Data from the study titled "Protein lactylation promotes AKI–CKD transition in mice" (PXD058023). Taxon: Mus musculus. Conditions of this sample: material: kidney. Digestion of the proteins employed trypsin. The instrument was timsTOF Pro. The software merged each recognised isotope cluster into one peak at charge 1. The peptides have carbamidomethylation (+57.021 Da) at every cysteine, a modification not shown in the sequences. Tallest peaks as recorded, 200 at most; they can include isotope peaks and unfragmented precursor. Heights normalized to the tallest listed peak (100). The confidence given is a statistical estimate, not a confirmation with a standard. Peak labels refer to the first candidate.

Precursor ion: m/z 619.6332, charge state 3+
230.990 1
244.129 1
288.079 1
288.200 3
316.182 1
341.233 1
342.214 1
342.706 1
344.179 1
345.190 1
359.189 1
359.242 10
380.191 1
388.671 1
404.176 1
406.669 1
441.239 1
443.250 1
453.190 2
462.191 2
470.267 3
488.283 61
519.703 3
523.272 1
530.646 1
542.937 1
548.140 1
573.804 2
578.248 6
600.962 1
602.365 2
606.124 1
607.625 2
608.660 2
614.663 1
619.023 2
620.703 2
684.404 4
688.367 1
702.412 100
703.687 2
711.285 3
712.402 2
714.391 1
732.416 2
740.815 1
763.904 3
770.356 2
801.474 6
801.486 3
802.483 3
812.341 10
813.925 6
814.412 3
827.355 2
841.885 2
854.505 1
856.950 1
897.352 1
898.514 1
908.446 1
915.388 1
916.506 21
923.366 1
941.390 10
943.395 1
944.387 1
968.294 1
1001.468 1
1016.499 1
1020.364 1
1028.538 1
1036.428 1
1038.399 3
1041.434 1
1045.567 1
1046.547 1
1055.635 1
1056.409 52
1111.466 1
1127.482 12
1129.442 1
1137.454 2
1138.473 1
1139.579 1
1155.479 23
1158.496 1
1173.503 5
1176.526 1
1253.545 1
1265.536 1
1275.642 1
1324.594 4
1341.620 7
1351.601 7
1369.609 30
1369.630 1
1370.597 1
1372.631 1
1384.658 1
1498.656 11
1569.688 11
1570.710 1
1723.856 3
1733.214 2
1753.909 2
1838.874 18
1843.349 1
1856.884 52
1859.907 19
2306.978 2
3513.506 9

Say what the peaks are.
y5 702.41
y4 488.28
parent 1856.88
b9 1056.41
b11 1369.61
b10 1155.48
y7 916.51
a10 1127.48
b12 1498.66
b13 1569.69
y3 359.24
b8 941.39
b7 812.34
b11-H2O 1351.60
a11 1341.62
b10^2 578.25
y13^2 813.93
y5-H2O 684.40
y2 288.20
b9-H2O^2 519.70
y6 iso1 802.48
y4-H2O 470.27
y6 801.49
b9-H2O 1038.40
y14-H2O 1723.86
b6 711.29
y9^2 573.80
b8-H2O^2 462.19
b14^2 841.89
b10-H2O 1137.45
b7^2 406.67
b12-H2O^2 740.82
y10 1275.64
y8^2 523.27
y5-H2O^2 342.71
y3-NH3 342.21
int. VK(+86.04)E 443.25
y7-H2O 898.51
int. K(+86.04)E 344.18
int. LHE 380.19
b8-H2O 923.37
y8 1045.57
y8-NH3 1028.54

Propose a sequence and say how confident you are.
DDTLHETEDVK(+86.04)EAIR
Reliability: 0.90